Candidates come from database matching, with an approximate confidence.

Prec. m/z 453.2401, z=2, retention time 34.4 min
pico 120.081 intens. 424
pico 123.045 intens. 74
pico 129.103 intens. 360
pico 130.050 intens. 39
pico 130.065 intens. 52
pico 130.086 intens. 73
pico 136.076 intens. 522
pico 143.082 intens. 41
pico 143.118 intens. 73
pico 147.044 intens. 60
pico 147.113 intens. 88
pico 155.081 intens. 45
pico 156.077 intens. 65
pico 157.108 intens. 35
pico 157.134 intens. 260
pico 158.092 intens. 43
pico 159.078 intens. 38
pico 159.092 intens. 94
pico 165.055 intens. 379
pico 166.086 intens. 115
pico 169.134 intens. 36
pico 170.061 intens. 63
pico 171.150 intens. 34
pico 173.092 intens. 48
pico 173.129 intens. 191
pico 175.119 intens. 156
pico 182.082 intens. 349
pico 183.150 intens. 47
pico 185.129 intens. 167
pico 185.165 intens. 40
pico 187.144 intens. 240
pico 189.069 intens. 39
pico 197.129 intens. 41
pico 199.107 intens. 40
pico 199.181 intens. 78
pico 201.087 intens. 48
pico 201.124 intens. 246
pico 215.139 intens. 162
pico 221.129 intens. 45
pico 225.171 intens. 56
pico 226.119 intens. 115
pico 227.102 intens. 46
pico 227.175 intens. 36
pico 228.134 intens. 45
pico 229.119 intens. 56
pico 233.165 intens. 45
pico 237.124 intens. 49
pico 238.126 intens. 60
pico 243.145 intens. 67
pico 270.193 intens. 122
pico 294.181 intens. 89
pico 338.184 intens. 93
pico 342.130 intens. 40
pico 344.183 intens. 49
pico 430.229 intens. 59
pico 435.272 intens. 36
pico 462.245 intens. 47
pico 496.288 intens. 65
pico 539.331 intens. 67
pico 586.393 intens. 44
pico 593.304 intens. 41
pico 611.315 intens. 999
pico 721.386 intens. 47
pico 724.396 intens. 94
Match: RLPEDLY
ID confidence: strong, 85%
Formula: C41H64N10O13
Intensity explained: 30%
Backbone bonds with an ion: 4 of 6
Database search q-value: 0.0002
Protein: Cytochrome b-c1 complex subunit 7 (Uqcrb, Q9D855)
Order not shown by the fragments: R1-L2, P3-E4
Matched peaks: 182.082 -> y1, 270.193 -> b2, 496.288 -> b4, 611.315 -> b5, 724.396 -> b6, 593.304 -> b5-H2O, 342.130 -> int(PED), 136.076 -> imm. Y

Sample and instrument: Sample source (organism): Mus musculus. The study examines how loss of complex I subunit NDUFS4, in a mouse model of Leigh syndrome, affects complex I structure, assembly and function. This dataset gives label-free relative quantification of proteins in kidney mitochondrial membranes from wild-type and ndufs4 knockout littermates, with repeated injections of one sample per genotype. Kidney mitochondrial membranes (20 µg) digested with trypsin in 0.5% deoxycholate for 48 h; deoxycholate removed by ethyl acetate extraction; nano C18 reverse-phase LC, 84 min gradient; Q Exactive Plus, HCD top-10 DDA, label-free. Experimental condition: material: kidney mitochondrial membranes; genotype: Ndufs4 knockout (-/-); health: Leigh syndrome model; time: age 4-5 weeks. Peptides were generated by digestion with trypsin. Fragmentation used: HCD.